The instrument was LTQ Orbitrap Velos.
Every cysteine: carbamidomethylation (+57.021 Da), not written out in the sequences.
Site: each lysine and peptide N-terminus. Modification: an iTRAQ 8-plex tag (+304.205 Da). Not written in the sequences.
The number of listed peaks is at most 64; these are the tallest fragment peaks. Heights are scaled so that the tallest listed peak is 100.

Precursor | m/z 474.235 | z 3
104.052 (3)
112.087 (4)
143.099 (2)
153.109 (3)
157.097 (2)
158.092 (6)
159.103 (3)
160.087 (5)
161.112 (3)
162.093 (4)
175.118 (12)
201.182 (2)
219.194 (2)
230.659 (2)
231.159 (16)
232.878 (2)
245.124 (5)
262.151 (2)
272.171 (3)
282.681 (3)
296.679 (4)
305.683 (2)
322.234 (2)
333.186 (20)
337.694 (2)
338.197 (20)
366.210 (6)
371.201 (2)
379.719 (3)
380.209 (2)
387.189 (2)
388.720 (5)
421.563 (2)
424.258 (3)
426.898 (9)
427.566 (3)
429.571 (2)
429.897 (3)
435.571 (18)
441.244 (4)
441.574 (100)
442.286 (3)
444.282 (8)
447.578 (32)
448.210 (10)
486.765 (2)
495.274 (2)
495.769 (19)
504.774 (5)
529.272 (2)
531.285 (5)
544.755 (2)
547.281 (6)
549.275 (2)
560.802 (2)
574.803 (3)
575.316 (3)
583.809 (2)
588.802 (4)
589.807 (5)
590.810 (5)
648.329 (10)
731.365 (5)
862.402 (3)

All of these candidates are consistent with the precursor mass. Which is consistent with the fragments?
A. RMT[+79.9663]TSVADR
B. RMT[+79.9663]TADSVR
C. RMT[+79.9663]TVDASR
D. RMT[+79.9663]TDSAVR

Option C, RMT[+79.9663]TVDASR.

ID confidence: 0.98
Fragment annotation: 441.574 is precursor-H3PO4+++; 333.186 is y3; 338.197 is b3-H3PO4++; 495.769 is b6-H3PO4++; 231.159 is b1++; 175.118 is y1; 448.210 is y4; 648.329 is y6; 158.092 is y1-NH3; 547.281 is y5; 731.365 is y7-H3PO4; 531.285 is b7-H3PO4++; 388.720 is b4-H3PO4++; 245.124 is y2-NH3; 296.679 is b2++; 112.087 is imm. R-NH3; 574.803 is b8-H3PO4++; 862.402 is y8-H3PO4; 575.316 is b2-NH3; 104.052 is imm. M; 262.151 is y2; 387.189 is b3++; 529.272 is y5-H2O; 544.755 is b6++